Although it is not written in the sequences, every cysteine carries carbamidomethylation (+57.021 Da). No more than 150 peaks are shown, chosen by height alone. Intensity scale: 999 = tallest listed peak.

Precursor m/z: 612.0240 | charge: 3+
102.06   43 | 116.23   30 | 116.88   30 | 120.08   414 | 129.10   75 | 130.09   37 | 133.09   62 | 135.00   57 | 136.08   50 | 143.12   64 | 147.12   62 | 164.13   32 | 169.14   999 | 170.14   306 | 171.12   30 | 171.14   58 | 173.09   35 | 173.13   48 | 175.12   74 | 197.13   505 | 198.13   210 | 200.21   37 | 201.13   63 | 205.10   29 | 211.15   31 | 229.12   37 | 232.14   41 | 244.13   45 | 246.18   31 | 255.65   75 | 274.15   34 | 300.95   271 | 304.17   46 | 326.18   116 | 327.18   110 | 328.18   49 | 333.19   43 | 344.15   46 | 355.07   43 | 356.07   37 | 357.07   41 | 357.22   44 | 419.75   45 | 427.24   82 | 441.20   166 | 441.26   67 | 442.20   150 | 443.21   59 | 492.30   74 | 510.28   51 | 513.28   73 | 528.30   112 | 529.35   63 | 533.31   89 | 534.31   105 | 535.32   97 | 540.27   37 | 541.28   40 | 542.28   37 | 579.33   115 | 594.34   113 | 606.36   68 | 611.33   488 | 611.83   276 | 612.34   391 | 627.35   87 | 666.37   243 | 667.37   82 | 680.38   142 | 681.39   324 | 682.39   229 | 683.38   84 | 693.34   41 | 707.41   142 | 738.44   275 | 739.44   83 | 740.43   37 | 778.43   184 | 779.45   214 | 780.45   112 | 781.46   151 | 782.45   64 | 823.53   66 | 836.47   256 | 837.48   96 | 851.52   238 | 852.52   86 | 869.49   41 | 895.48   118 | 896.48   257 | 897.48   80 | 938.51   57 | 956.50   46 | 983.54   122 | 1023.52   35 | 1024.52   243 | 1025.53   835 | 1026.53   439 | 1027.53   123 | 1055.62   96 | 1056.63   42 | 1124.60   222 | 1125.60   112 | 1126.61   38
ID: RGNISPLLFGLSSGIFR
Estimated probability: 99%
Molecular formula: C84H136N24O22 | Backbone bonds with an ion: 10 of 16 | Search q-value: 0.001 | From protein: TPM domain-containing protein (RAK27_04940, A0AAW9K3P4) | Organism: Carnobacterium maltaromaticum | Measured neutral mass: 1833.050 Da | Residues whose order the peaks leave open: R1-I4, P6-L7, G14-F16
Peak annotations: {"120.08": "imm F", "175.12": "y1", "255.65": "b5-H2O++", "304.17": "b6-H2O++", "441.26": "b4", "492.30": "y4", "510.28": "b5-H2O", "528.30": "b5", "579.33": "y5", "606.36": "prec-NH3+++", "666.37": "y6", "667.37": "y6 iso1", "738.44": "b7", "739.44": "b7 iso1", "779.45": "y7", "780.45": "y7 iso1", "823.53": "a8", "836.47": "y8", "837.48": "y8 iso1", "851.52": "b8", "852.52": "b8 iso1", "983.54": "y9", "1055.62": "b10", "1056.63": "b10 iso1"}

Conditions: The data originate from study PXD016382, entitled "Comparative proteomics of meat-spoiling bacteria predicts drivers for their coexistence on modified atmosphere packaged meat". Conditions of this sample: material: bacterial cells; medium: meat simulation medium; time: exponential growth phase. Cleaved with trypsin. Note that the data were acquired on Q Exactive HF-X with HCD fragmentation.